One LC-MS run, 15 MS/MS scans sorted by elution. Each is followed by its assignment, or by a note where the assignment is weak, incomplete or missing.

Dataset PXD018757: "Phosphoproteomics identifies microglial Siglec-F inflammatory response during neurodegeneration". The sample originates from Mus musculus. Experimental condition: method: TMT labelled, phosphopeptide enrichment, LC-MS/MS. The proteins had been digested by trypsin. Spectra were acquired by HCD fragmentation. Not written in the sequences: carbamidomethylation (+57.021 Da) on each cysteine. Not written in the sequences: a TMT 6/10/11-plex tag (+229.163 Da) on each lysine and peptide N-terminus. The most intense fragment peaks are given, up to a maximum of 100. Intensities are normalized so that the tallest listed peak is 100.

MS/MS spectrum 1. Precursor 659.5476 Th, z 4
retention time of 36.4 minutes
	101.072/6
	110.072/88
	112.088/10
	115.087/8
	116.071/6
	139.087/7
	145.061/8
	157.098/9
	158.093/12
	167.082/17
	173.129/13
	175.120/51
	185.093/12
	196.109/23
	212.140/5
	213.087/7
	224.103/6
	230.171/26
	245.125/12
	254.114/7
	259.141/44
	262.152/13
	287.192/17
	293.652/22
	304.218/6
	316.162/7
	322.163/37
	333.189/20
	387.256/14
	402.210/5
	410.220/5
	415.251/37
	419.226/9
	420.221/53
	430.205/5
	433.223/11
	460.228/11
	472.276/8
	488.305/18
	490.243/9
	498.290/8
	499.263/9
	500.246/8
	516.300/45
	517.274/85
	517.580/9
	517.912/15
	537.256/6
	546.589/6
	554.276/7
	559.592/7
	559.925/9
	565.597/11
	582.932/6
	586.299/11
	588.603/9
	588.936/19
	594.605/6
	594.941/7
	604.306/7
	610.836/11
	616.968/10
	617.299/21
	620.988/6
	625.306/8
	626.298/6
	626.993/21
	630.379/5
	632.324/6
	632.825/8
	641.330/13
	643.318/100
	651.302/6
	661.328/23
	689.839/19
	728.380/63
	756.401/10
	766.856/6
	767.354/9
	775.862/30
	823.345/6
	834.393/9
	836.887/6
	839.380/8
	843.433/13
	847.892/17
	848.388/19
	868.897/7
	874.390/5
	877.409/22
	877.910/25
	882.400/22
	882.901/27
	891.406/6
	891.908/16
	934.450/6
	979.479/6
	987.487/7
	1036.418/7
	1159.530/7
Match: GQTPN(deam)HNQRDGDS(ph)GSLGSPSASR (good)
Assignments:
101.072 → Q immonium
110.072 → H immonium
112.088 → R-17 immonium
145.061 → internal GS
157.098 → internal SP-28
158.093 → y1-17
167.082 → internal SP-18
175.120 → y1
185.093 → internal SP
213.087 → internal PN(deam)
230.171 → intact tag
245.125 → y2-17
259.141 → y5^2+
262.152 → y2
287.192 → b1
293.652 → y6-18^2+
316.162 → y3-17
322.163 → y7-18^2+
333.189 → y3
387.256 → a2
402.210 → y4-18
415.251 → b2
420.221 → y4
433.223 → b6^2+
460.228 → b10^3+
488.305 → a3
490.243 → b7^2+
498.290 → b3-18
500.246 → y5-17
516.300 → b3
517.274 → y5
517.580 → b12^3+
517.912 → b12^3+ iso1
554.276 → b8^2+
586.299 → y6-18
604.306 → y6
632.324 → b9^2+
632.825 → b9^2+ iso1
643.318 → y7-18
661.328 → y7
689.839 → b10^2+
728.380 → b5
756.401 → y8-18
766.856 → b12-18^2+
767.354 → b12-17^2+
775.862 → b12^2+
836.887 → y17-98^2+
843.433 → y9-18
882.400 → b15-98^2+
882.901 → b15-98^2+ iso1
979.479 → b7
987.487 → y11-98
1159.530 → y13-98

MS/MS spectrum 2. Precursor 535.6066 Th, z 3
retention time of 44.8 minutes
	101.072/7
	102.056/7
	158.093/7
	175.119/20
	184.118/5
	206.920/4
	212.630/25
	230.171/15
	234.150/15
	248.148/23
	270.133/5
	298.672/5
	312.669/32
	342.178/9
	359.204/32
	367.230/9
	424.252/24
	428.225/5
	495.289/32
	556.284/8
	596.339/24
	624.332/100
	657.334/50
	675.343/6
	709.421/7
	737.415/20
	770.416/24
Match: HGAEIITQS(ph)PSR (firm)
Assignments:
101.072 → Q immonium
102.056 → E immonium
158.093 → y1-17
175.119 → y1
184.118 → b1^2+
212.630 → b2^2+
230.171 → intact tag
248.148 → b3^2+
312.669 → b4^2+
342.178 → y3-17
359.204 → y3
367.230 → b1
424.252 → b2
428.225 → y4-98
495.289 → b3
556.284 → y5-98
596.339 → a4
624.332 → b4
657.334 → y6-98
709.421 → a5
737.415 → b5
770.416 → y7-98

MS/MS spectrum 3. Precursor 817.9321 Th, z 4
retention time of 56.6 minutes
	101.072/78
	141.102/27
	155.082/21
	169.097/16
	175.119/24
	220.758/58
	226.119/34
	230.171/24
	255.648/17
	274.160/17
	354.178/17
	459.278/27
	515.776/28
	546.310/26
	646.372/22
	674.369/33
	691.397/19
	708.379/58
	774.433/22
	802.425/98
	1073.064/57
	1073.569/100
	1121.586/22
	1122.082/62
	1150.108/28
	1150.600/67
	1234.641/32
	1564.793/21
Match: QTSQQPAGPPAQQRPPPQGGPPQPGPGPQR selected as M+1 (speculative); else QTSQQPAGPPAQQRPPPQ(deam)GGPPQPGPGPQR (speculative); else QTSQQPAGPPAQQ(deam)RPPPQGGPPQPGPGPQR (speculative); else QTSQQPAGPPAQ(deam)QRPPPQGGPPQPGPGPQR (speculative)
Assignments (top candidate):
101.072 → Q immonium
175.119 → y1
226.119 → internal PAG
230.171 → intact tag
354.178 → internal QQP
459.278 → b2
515.776 → y10^2+
546.310 → b3
646.372 → a4
674.369 → b4
708.379 → y7
774.433 → a5
802.425 → b5

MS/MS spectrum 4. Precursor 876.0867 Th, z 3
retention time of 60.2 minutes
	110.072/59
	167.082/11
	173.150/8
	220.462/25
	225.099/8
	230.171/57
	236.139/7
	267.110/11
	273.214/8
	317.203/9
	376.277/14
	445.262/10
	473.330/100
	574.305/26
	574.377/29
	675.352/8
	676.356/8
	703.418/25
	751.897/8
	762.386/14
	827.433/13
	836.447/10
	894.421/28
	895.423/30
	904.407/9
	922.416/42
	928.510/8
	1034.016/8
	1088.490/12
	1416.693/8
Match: SQETSCPS(ph)PASSVASHETPK selected as M+1 (fair); else SQETSCPSPASSVAS(ph)HETPK selected as M+1 (speculative); else SQETSCPSPASS(ph)VASHETPK selected as M+1 (speculative); else SQETSCPSPAS(ph)SVASHETPK selected as M+1 (speculative)
Assignments (top candidate):
110.072 → H immonium
225.099 → internal SH
230.171 → intact tag
267.110 → internal HE
317.203 → b1
376.277 → y1
445.262 → b2
473.330 → y2
574.305 → b3
574.377 → y3
675.352 → b4
676.356 → b4 iso1
703.418 → y4
762.386 → b5
894.421 → a6
895.423 → a6 iso1
904.407 → b6-18
922.416 → b6
1088.490 → b8-98

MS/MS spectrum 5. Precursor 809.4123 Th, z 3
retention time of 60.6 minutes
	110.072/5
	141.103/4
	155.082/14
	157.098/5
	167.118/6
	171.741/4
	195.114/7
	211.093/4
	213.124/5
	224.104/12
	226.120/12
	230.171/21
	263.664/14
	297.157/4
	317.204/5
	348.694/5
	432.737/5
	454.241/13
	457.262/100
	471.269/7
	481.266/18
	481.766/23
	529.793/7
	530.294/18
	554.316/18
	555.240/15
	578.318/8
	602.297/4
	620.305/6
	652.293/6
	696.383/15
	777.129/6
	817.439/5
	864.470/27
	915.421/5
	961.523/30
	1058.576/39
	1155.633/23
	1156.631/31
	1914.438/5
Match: SGT(ph)PPPSPSGPPPPPAPQPQAR (good)
Assignments:
155.082 → internal GP
167.118 → internal PP-28
195.114 → internal PP
226.120 → internal PQ
230.171 → intact tag
297.157 → internal APQ
317.204 → b1
348.694 → y6^2+
432.737 → y8^2+
454.241 → y4-17
457.262 → b3-98
471.269 → y4
481.266 → y9^2+
529.793 → y10^2+
554.316 → b4-98
555.240 → b3
578.318 → y11^2+
652.293 → b4
696.383 → y6
864.470 → y8
915.421 → b7-18
961.523 → y9
1058.576 → y10
1155.633 → y11
1156.631 → y11 iso1

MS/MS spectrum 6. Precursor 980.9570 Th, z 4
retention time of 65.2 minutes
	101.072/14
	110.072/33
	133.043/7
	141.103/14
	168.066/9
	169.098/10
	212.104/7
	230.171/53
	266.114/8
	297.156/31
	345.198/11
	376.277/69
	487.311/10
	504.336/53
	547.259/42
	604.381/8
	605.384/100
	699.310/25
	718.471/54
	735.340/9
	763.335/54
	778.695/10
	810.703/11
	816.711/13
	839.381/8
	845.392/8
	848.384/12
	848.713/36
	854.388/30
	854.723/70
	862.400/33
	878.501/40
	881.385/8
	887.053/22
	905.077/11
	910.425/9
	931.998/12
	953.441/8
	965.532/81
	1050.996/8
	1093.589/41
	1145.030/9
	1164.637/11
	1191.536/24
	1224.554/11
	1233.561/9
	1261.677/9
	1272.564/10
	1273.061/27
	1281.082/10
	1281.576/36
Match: DSDSEVSQNHS(ph)PHRESLSENNPAQSCLTQK selected as M+1 (tentative); else DSDSEVSQNHS(ph)PHRESLSENN(deam)PAQSCLTQK (speculative); else DSDSEVSQNHS(ph)PHRESLSEN(deam)NPAQSCLTQK (speculative)
Assignments (top candidate):
101.072 → Q immonium
110.072 → H immonium
133.043 → C(cam) immonium
141.103 → internal PA-28
169.098 → internal PA
212.104 → internal NP
230.171 → intact tag
297.156 → internal PAQ
345.198 → b1
376.277 → y1
487.311 → y2-17
504.336 → y2
547.259 → b3
605.384 → y3
699.310 → b11-98^2+
718.471 → y4
735.340 → a5
763.335 → b5
862.400 → b6
878.501 → y5
887.053 → b21^3+
910.425 → y21^3+
965.532 → y6
1093.589 → y7
1164.637 → y8
1191.536 → b9
1261.677 → y9
1273.061 → b20^2+
1281.082 → b21-98^2+
1281.576 → b21-98^2+ iso1

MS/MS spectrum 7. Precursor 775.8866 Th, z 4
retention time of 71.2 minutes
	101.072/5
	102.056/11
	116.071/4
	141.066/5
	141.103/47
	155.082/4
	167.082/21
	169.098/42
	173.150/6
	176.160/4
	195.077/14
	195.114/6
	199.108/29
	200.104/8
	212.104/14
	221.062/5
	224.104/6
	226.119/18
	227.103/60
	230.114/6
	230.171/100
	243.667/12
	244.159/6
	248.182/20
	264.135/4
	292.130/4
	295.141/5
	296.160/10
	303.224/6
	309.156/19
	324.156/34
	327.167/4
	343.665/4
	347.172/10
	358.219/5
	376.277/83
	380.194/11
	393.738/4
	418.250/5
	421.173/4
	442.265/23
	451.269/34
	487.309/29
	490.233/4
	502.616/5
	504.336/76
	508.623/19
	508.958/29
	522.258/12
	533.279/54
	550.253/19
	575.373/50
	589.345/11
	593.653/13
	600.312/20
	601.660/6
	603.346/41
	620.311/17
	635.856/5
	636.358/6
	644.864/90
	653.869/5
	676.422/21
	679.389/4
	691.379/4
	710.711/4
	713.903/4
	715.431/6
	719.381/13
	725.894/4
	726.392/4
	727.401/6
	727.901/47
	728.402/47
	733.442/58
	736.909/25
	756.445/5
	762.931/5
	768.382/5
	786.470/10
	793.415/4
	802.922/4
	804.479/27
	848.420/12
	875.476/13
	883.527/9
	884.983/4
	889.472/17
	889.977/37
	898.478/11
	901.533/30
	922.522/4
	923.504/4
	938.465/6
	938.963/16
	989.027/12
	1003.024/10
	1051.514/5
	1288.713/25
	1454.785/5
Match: TSN(deam)S(ph)VEKT(ph)PSPPEPEPAGTAQK (good)
Assignments:
101.072 → Q immonium
102.056 → E immonium
212.104 → internal AGT-18
226.119 → internal PAG
230.114 → internal AGT
230.171 → intact tag
244.159 → y2-17^2+
303.224 → a1
324.156 → internal PPE
327.167 → internal PAGT
358.219 → y5-18^2+
376.277 → y1
393.738 → y6-18^2+
418.250 → b2
442.265 → y7-18^2+
451.269 → y7^2+
487.309 → y2-17
504.336 → y2
533.279 → b3
550.253 → internal PPEPE
575.373 → y3
676.422 → y4
715.431 → y5-18
725.894 → y12^2+
726.392 → y12^2+ iso1
733.442 → y5
786.470 → y6-18
804.479 → y6
883.527 → y7-18
901.533 → y7
938.465 → b13-98^2+
1051.514 → b15-98^2+

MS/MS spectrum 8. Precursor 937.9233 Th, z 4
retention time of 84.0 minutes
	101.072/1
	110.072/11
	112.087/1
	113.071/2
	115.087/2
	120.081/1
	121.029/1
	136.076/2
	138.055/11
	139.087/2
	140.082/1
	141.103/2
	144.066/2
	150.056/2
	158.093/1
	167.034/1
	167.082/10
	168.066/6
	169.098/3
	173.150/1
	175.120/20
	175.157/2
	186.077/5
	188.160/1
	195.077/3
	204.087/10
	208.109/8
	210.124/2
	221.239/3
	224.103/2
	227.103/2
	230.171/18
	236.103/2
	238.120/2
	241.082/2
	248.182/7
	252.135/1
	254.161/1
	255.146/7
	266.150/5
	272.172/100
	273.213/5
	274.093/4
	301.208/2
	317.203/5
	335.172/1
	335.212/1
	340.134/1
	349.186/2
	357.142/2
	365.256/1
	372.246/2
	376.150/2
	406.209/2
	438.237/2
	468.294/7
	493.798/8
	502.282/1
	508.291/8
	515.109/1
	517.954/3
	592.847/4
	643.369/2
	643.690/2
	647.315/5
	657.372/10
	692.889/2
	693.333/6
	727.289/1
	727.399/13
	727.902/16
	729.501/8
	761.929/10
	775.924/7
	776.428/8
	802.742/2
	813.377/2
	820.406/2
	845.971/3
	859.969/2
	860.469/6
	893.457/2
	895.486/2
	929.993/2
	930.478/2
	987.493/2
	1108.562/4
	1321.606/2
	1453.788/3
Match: AAKPCPTEAS(ph)PPAAS(ph)PSGDSS(ph)PPATAPYDPR (speculative); else AAKPCPTEAS(ph)PPAASPSGDS(ph)S(ph)PPATAPYDPR (speculative); else AAKPCPTEAS(ph)PPAASPS(ph)GDSS(ph)PPATAPYDPR (speculative); else AAKPCPTEAS(ph)PPAAS(ph)PSGDS(ph)SPPATAPYDPR (speculative)
Assignments (top candidate):
112.087 → R-17 immonium
136.076 → Y immonium
141.103 → internal PA-28
158.093 → y1-17
169.098 → internal PA
175.120 → y1
230.171 → intact tag
254.161 → y2-18
255.146 → y2-17
266.150 → internal PPA
272.172 → y2
273.213 → a1
301.208 → b1
357.142 → internal PSGD
365.256 → b3^2+
372.246 → b2
376.150 → internal PYD
438.237 → internal PPATA
493.798 → b5^2+
592.847 → b7^2+
647.315 → y5
657.372 → b8^2+
692.889 → b9^2+
727.399 → b10-98^2+
727.902 → b10-98^2+ iso1
729.501 → b3
775.924 → b11-98^2+
776.428 → b11-98^2+ iso1
859.969 → b13-98^2+
895.486 → b14-98^2+
987.493 → y9
1453.788 → b10-98

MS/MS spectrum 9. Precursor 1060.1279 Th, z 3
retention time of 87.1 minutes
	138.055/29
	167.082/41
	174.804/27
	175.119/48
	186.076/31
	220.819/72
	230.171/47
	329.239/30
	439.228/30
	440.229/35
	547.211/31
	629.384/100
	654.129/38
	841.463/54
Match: VAQTPDSS(ph)DGGLSPSGEDEDDEQLTYR selected as M+1 (speculative); else VAQTPDS(ph)SDGGLSPSGEDEDDEQLTYR selected as M+1 (speculative); else VAQTPDSSDGGLS(ph)PSGEDEDDEQLTYR selected as M+1 (speculative); else VAQTPDSSDGGLSPS(ph)GEDEDDEQLTYR selected as M+1 (speculative)
Assignments (top candidate):
175.119 → y1
230.171 → intact tag
329.239 → b1
439.228 → y3
629.384 → b4
841.463 → b6

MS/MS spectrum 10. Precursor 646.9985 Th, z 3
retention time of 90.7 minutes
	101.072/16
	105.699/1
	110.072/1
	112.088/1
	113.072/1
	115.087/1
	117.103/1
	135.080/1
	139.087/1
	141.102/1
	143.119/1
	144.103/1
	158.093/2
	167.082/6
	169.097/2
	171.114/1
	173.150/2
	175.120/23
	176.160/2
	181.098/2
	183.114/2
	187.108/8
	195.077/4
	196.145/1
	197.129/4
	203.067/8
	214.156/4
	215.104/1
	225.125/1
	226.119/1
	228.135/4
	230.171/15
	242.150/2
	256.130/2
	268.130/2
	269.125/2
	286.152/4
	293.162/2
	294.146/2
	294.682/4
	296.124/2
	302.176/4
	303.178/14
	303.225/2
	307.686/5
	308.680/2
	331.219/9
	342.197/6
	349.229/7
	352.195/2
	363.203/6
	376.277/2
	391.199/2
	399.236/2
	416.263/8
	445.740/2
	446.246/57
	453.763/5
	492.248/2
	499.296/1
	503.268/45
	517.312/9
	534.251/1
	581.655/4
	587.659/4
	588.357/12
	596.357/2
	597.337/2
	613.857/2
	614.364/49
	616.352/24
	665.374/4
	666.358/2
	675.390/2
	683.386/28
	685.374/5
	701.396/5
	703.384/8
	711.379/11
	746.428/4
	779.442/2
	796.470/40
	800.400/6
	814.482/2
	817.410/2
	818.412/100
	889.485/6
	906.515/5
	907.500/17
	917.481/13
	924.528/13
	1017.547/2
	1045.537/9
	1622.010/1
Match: TN(deam)GIS(ph)DVQISPTLQR (good)
Assignments:
101.072 → Q immonium
112.088 → R-17 immonium
143.119 → internal GI-28
158.093 → y1-17
171.114 → internal GI
175.120 → y1
187.108 → internal DV-28
214.156 → internal QI-28
215.104 → internal DV
228.135 → internal VQ
230.171 → intact tag
242.150 → internal QI
286.152 → y2-17
303.178 → y2
303.225 → a1
307.686 → y5^2+
331.219 → b1
342.197 → y6-18^2+
399.236 → y3-17
416.263 → y3
446.246 → b2
499.296 → y4-18
503.268 → b3
517.312 → y4
588.357 → a4
596.357 → y5-18
597.337 → y5-17
614.364 → y5
616.352 → b4
683.386 → y6-18
685.374 → b5-98
701.396 → y6
796.470 → y7-18
800.400 → b6-98
814.482 → y7
924.528 → y8-18

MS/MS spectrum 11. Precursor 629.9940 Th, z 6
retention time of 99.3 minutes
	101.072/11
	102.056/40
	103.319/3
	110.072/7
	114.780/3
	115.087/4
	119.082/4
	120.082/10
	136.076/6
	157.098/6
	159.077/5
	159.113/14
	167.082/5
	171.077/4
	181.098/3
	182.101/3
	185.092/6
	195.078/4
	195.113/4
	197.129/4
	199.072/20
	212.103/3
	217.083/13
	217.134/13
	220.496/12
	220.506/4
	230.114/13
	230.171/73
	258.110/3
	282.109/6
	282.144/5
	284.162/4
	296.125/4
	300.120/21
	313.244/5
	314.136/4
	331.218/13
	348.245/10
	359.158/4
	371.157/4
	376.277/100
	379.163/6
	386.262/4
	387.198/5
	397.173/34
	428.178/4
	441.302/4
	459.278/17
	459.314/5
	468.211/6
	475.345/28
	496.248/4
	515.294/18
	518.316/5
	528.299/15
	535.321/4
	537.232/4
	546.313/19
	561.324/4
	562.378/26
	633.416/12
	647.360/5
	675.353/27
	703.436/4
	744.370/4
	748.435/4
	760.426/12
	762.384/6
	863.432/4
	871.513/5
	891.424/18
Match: TQSESETQESLT(ph)PSEVTKPFPPSDASVK selected as M+1 (tentative); else TQSESETQES(ph)LTPSEVTKPFPPSDASVK selected as M+1 (speculative); else TQSESET(ph)QESLTPSEVTKPFPPSDASVK selected as M+1 (speculative); else TQSESETQESLTPS(ph)EVTKPFPPSDASVK selected as M+1 (speculative)
Assignments (top candidate):
101.072 → Q immonium
102.056 → E immonium
120.082 → F immonium
157.098 → internal PS-28
159.077 → internal AS
167.082 → internal PS-18
185.092 → internal PS
195.113 → internal PP
199.072 → internal SE-18
212.103 → internal TQ-18
217.083 → internal SE
230.114 → internal TQ
230.171 → intact tag
258.110 → internal QE
282.109 → internal PSD-18
282.144 → internal PPS
296.125 → internal PSE-18
300.120 → internal PSD
314.136 → internal PSE
331.218 → b1
359.158 → internal ETQ
371.157 → internal PSDA
376.277 → y1
397.173 → internal PPSD
441.302 → internal TK-18
459.278 → b2
459.314 → internal TK
468.211 → internal PPSDA
475.345 → y2
515.294 → y8^2+
518.316 → a3
528.299 → b3-18
546.313 → b3
562.378 → y3
633.416 → y4
647.360 → a4
675.353 → b4
703.436 → internal TKPF
744.370 → b5-18
762.384 → b5
863.432 → a6
871.513 → internal PSEVTK
891.424 → b6

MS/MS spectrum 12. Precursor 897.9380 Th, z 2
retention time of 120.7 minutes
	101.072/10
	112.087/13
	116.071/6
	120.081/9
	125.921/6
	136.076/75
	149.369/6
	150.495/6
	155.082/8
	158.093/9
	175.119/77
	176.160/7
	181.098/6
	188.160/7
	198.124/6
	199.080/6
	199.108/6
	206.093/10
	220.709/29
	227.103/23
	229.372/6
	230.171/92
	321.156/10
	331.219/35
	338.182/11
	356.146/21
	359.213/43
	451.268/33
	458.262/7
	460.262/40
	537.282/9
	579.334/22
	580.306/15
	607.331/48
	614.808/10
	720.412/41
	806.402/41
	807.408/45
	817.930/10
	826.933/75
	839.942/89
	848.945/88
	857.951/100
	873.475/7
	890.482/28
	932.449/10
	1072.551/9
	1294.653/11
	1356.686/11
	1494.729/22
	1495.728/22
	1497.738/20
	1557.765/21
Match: ETFLTS(ph)PEELYR selected as M+1 (good); else ETFLT(ph)SPEELYR selected as M+1 (speculative)
Assignments (top candidate):
112.087 → R-17 immonium
120.081 → F immonium
136.076 → Y immonium
158.093 → y1-17
175.119 → y1
230.171 → intact tag
321.156 → y2-17
331.219 → a1
338.182 → y2
356.146 → internal PEE
359.213 → b1
451.268 → y3
460.262 → b2
579.334 → a3
580.306 → y4
607.331 → b3
720.412 → b4
806.402 → y6
807.408 → y6 iso1
890.482 → b6-98

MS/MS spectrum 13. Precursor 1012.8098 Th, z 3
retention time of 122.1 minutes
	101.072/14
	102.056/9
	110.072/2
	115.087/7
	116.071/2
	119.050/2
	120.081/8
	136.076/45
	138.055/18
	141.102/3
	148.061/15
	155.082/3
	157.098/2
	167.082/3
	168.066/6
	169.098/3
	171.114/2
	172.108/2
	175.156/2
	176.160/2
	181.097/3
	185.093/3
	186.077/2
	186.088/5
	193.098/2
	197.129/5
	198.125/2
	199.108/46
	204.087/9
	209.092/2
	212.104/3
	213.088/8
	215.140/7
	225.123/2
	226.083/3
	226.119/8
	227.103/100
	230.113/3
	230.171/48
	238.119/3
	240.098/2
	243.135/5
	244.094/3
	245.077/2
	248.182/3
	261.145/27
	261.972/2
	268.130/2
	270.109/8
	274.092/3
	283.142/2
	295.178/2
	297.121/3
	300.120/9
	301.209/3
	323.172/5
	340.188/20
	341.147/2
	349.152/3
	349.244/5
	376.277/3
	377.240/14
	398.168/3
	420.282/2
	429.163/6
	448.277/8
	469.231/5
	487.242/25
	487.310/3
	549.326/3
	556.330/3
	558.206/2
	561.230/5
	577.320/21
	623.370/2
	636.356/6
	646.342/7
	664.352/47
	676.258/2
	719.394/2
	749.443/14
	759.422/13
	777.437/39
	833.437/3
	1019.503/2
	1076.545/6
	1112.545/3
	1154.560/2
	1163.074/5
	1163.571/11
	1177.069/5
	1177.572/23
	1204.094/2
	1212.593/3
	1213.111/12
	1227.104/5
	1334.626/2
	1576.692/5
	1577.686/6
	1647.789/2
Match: FAESLPSDEEGENYS(ph)KEVPEIE (firm)
Assignments:
102.056 → E immonium
120.081 → F immonium
136.076 → Y immonium
148.061 → y1
230.171 → intact tag
243.135 → y2-18
261.145 → y2
300.120 → internal PSD
340.188 → internal PEI
349.244 → a1
377.240 → b1
420.282 → a2
429.163 → internal PSDE
448.277 → b2
469.231 → y4-18
487.242 → y4
549.326 → a3
558.206 → internal PSDEE
577.320 → b3
636.356 → a4
646.342 → b4-18
664.352 → b4
749.443 → a5
759.422 → b5-18
777.437 → b5
1076.545 → b8
1112.545 → b16-98^2+
1177.069 → b17-98^2+
1334.626 → b10

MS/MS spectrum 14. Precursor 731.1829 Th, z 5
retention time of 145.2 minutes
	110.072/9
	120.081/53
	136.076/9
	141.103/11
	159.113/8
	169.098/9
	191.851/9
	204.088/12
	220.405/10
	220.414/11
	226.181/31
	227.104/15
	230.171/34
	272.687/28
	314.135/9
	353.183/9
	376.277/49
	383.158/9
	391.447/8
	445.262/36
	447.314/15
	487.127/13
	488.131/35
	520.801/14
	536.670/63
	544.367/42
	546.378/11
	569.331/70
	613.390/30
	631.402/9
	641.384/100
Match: GASPVPESSLTADLLSVDAFAAPSPASTAS(ph)PAK selected as M+1 (tentative); else GASPVPESSLTADLLSVDAFAAPSPAST(ph)ASPAK selected as M+1 (speculative)
Assignments (top candidate):
120.081 → F immonium
141.103 → internal AP-28
169.098 → internal AP
227.104 → internal PE
230.171 → intact tag
272.687 → y3^2+
314.135 → internal PES
353.183 → internal APSP
376.277 → y1
445.262 → b3
447.314 → y2
520.801 → y9-98^2+
544.367 → y3
613.390 → y4-98
641.384 → b5

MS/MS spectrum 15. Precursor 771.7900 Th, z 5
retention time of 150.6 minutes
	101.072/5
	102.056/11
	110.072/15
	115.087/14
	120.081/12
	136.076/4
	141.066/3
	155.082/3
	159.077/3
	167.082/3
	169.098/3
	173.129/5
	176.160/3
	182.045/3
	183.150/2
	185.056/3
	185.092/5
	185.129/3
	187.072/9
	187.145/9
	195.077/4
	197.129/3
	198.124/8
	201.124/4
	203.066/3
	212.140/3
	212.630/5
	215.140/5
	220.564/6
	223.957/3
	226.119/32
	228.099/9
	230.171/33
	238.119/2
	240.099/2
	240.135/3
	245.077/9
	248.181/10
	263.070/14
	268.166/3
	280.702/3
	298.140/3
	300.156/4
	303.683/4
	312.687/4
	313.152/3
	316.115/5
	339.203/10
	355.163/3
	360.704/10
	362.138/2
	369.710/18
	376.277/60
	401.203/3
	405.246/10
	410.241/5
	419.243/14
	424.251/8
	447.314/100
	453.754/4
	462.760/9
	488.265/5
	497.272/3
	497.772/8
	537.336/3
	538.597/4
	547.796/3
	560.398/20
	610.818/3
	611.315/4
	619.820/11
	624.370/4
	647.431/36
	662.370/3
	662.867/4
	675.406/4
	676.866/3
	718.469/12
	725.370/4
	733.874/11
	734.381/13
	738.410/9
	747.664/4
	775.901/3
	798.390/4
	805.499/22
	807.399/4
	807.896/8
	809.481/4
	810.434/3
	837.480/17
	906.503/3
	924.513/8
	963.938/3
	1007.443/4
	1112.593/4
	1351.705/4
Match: unidentified